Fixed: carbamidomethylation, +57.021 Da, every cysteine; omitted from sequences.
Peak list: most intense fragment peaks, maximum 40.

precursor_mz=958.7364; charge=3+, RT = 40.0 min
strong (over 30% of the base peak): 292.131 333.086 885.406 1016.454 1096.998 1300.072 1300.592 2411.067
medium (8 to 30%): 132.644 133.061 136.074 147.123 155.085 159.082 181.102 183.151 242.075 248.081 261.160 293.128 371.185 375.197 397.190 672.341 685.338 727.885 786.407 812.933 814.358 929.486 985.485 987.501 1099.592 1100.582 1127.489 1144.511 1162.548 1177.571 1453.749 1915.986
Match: DCGMSMPIAHVEESWQMAEFYNNK (0.99)
PTMs: only the fixed ones | Molecular formula: C123H180N32O40S4 | Precursor error: -1.5 ppm | Matched intensity: 42% | Cleavages seen: 12 of 23 | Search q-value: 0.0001 | Taxon: Actinidia chinensis | Observed mass: 2873.187 Da
Fragment matches: 136.074: imm. Y, 261.160: y2, 333.086: b3, 375.197: y3, 685.338: y5, 814.358: y6, 885.406: y7, 1016.454: y8, 1096.998: y18++, 1127.489: y9-NH3, 1144.511: y9, 1162.548: y19++, 1300.072: y22++, 2411.067: y20

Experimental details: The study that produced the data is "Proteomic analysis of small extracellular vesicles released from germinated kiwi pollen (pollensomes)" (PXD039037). The sample was taken from Actinidia chinensis. The sample: material: extracellular vesicles from pollen; treatment: germinated pollen; medium: germination medium (10% sucrose, boric acid, calcium nitrate). Digestion was done with trypsin. Spectra were acquired on TripleTOF 6600.